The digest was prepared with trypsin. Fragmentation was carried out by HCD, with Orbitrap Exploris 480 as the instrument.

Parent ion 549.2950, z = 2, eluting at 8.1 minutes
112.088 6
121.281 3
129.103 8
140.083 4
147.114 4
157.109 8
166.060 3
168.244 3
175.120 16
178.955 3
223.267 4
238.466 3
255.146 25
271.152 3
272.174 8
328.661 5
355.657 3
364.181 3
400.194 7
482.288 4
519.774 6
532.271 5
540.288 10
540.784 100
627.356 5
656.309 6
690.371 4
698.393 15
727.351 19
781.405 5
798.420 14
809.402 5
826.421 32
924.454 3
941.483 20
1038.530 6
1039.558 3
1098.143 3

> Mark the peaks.
y1 +R = 175.120, y2 +P = 272.174, y6 = 627.356, y7 +A = 698.393, y9 +NE = 941.483, b2 +RN = 271.152, b3 +E = 400.194, b6 +AGQ = 656.309, b6^2 = 328.661, b7 +A = 727.351, b7^2 = 364.181, b8 +V = 826.421, y1-H2O = 157.109, y2-NH3 = 255.146, y9-NH3 = 924.454, b8-NH3 = 809.402, a8 = 798.420, p-H2O^2 = 540.288, p-NH3^2 = 540.784, imm R-NH3 = 112.088

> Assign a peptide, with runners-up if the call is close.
{"RNEAGQAVPR": "99%"}

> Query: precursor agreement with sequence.
A theoretical m/z of 549.2942 puts the error at +1.5 ppm.

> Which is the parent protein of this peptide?
Uncharacterized protein (C3Y92_08095, A0A4V0YQR2, Solidesulfovibrio carbinolicus), residues 165 to 174.